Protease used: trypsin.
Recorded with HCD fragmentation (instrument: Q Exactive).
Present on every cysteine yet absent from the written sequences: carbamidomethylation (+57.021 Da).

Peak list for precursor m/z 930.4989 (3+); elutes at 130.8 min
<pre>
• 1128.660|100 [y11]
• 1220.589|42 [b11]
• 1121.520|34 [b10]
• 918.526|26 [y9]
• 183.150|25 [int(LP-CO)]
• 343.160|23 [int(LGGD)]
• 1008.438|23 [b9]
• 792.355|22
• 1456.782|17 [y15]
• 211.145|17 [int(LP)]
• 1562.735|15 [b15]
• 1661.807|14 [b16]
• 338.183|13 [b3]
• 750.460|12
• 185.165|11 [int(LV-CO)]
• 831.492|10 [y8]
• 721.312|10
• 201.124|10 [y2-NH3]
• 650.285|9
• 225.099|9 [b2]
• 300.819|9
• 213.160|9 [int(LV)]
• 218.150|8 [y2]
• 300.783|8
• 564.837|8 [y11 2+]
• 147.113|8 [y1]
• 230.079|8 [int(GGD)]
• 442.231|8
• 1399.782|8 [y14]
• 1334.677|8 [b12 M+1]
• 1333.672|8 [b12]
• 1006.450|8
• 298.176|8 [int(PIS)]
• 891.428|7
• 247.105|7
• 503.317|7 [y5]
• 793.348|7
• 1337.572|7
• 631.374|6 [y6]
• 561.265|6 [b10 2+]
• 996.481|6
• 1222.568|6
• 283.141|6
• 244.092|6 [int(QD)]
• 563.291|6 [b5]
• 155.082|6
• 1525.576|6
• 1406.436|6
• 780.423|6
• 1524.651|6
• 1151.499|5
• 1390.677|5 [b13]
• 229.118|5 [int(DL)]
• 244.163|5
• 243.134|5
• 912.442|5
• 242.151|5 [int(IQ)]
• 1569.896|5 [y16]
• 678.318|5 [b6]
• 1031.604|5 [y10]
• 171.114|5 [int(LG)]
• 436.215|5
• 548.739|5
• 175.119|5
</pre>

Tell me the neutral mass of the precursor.
Computed: 2788.475 Da. Method: (m/z − 1.00728) × 3.

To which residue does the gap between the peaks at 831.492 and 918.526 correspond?
The separation is 87.034, consistent with serine (S) at residue mass 87.032.

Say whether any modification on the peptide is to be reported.
The answer is no.

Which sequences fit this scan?
SHLPQDSQDLVLGGDVPISSIQATIAK [confident]

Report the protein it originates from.
Tyrosine-protein phosphatase non-receptor type 23 (Ptpn23, O88902), residues 1341 to 1367.

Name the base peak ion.
You are looking at y11 at m/z 1128.660, which corresponds to the last 11 residues (PISSIQATIAK), charge 1+.

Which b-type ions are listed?
b2, b3, b5, b6, b9, b10, b11, b12, b13, b15 and b16.

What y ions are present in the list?
y1, y2, y5, y6, y8, y9, y10, y11, y14, y15 and y16.